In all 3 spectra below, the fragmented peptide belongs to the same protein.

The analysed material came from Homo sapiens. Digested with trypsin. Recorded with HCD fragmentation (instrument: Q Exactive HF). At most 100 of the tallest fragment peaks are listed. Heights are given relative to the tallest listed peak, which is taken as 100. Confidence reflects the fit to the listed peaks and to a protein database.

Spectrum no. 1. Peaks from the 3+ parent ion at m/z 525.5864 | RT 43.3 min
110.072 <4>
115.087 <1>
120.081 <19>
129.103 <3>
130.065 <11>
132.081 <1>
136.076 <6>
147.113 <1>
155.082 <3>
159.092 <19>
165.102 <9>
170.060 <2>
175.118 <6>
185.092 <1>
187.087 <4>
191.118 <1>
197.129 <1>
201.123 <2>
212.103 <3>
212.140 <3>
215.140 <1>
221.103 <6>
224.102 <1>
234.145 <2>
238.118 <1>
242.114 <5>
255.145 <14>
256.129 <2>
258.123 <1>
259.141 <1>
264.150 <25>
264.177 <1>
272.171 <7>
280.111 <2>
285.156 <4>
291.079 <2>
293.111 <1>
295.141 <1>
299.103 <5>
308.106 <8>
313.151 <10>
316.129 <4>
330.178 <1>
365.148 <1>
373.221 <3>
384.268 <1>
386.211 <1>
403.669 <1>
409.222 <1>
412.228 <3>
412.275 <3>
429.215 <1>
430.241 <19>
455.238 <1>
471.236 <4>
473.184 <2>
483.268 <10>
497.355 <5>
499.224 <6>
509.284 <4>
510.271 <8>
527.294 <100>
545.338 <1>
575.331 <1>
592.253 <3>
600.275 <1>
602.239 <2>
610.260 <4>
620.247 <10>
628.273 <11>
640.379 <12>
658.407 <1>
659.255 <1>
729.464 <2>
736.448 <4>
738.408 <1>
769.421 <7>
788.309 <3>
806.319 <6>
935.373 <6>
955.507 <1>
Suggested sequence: FC(cam)PSGAWELPGTPR [99%]
Fragment annotation: 175.12 = y1, 272.17 = y2, 373.22 = y3, 430.24 = y4, 527.29 = y5, 264.15 = y5 2+, 640.38 = y6, 769.42 = y7, 955.51 = y8, 308.11 = b2, 620.25 = b6, 806.32 = b7, 935.37 = b8, 255.15 = y2-NH3, 412.23 = y4-H2O, 509.28 = y5-H2O, 510.27 = y5-NH3, 602.24 = b6-H2O, 788.31 = b7-H2O, 280.11 = a2, 592.25 = a6, 155.08 = int PG, 185.09 = int PS, 224.10 = int PSG-H2O, 238.12 = int PGT-H2O, 242.11 = int PSG, 256.13 = int PGT, 258.12 = int AW, 313.15 = int PSGA, 316.13 = int WE, 429.22 = int WEL, 628.27 = int PSGAWE, 120.08 = imm(F), 159.09 = imm(W)

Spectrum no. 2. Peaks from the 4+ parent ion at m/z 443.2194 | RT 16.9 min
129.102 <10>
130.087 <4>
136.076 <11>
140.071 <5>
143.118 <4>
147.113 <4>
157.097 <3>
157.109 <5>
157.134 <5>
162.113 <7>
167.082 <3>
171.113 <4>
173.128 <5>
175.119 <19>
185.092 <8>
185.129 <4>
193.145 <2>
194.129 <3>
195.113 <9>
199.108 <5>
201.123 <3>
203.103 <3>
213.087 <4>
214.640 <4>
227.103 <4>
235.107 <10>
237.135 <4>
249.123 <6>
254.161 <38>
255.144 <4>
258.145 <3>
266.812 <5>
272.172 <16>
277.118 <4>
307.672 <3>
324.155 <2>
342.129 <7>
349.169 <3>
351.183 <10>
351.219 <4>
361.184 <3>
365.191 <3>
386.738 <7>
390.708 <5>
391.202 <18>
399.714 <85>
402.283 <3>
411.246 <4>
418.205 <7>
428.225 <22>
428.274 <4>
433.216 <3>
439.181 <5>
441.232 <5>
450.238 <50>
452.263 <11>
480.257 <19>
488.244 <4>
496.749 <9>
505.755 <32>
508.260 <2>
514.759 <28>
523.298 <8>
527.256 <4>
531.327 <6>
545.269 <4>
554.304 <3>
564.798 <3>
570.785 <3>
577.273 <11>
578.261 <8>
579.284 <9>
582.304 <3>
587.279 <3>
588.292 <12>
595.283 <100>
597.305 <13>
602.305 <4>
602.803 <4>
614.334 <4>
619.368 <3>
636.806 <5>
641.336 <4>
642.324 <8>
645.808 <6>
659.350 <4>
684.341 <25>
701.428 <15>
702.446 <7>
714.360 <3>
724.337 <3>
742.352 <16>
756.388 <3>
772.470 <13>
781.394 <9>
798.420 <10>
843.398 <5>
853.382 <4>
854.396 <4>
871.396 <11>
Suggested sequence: RPPEDFETPSGERPR [99%]
Fragment annotation: 175.12 = y1, 272.17 = y2, 428.27 = y3, 214.64 = y3 2+, 614.33 = y5, 307.67 = y5 2+, 798.42 = y7, 399.71 = y7 2+, 266.81 = y7 3+, 450.24 = y8 2+, 514.76 = y9 2+, 588.29 = y10 2+, 645.81 = y11 2+, 254.16 = b2, 480.26 = b4, 595.28 = b5, 742.35 = b6, 871.40 = b7, 157.11 = y1-H2O, 255.14 = y2-NH3, 411.25 = y3-NH3, 597.31 = y5-NH3, 684.34 = y6-NH3, 781.39 = y7-NH3, 390.71 = y7-H2O 2+, 391.20 = y7-NH3 2+, 441.23 = y8-H2O 2+, 505.76 = y9-H2O 2+, 579.28 = y10-H2O 2+, 636.81 = y11-H2O 2+, 237.14 = b2-NH3, 577.27 = b5-H2O, 578.26 = b5-NH3, 724.34 = b6-H2O, 853.38 = b7-H2O, 452.26 = a4, 714.36 = a6, 843.40 = a7, 157.10 = int PS-CO, 167.08 = int PS-H2O, 171.11 = int TP-CO, 185.09 = int PS, 195.11 = int PP, 199.11 = int TP, 227.10 = int PE, 249.12 = int FE-CO, 277.12 = int FE, 324.16 = int PPE, 342.13 = int PED, 439.18 = int PPED, 527.26 = int PSGER

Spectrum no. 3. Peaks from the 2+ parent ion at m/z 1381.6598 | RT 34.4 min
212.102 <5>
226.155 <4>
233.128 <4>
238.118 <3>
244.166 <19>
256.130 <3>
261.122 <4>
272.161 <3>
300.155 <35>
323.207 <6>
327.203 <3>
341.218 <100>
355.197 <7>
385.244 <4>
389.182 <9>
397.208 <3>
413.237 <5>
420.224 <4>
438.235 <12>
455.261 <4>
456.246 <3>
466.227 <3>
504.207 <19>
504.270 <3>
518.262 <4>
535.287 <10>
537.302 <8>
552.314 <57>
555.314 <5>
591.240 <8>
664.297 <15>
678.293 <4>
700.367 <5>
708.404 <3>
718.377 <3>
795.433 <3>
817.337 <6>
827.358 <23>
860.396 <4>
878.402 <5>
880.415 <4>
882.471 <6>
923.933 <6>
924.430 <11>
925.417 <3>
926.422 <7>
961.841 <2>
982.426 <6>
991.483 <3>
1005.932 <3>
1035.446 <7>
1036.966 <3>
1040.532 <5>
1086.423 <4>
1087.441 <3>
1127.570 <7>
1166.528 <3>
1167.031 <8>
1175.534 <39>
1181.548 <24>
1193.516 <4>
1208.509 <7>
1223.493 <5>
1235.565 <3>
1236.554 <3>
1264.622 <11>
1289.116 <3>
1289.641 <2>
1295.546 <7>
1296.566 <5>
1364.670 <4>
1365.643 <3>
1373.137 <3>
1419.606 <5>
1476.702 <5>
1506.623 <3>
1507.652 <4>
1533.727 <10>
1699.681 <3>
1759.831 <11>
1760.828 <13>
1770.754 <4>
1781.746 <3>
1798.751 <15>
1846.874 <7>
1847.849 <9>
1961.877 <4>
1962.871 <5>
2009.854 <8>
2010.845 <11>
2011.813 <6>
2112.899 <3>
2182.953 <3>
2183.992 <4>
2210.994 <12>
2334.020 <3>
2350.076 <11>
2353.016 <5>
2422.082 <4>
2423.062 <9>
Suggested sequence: ADLIPYQDSPEGPDHSSASSGVPNPPK [90%]
Fragment annotation: 244.17 = y2, 341.22 = y3, 455.26 = y4, 552.31 = y5, 708.40 = y7, 795.43 = y8, 882.47 = y9, 1040.53 = y11, 1127.57 = y12, 1264.62 = y13, 1476.70 = y15, 1533.73 = y16, 1759.83 = y18, 880.42 = y18 2+, 1846.87 = y19, 923.93 = y19 2+, 1961.88 = y20, 2350.08 = y23, 1175.53 = y23 2+, 300.16 = b3, 413.24 = b4, 2210.99 = b22, 2422.08 = b24, 226.16 = y2-H2O, 323.21 = y3-H2O, 438.24 = y4-NH3, 535.29 = y5-NH3, 1036.97 = y21-NH3 2+, 1166.53 = y23-H2O 2+, 1167.03 = y23-NH3 2+, 1365.64 = b13-H2O, 272.16 = a3, 385.24 = a4, 1373.14 = prec-NH3 2+, 212.10 = int PN, 233.13 = int PY-CO, 261.12 = int PY, 389.18 = int PYQ, 504.21 = int PYQD, 591.24 = int PYQDS, 924.43 = y19 2+ M+1, 1760.83 = y18 M+1, 1962.87 = y20 M+1

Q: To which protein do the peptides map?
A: General transcription factor 3C polypeptide 2 (GTF3C2, Q8WUA4).

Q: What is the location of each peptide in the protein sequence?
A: RPPEDFETPSGERPR (170-184), FCPSGAWELPGTPR (475-488), ADLIPYQDSPEGPDHSSASSGVPNPPK (757-783).

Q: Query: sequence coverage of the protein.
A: 56 of the 911 residues, or 6%.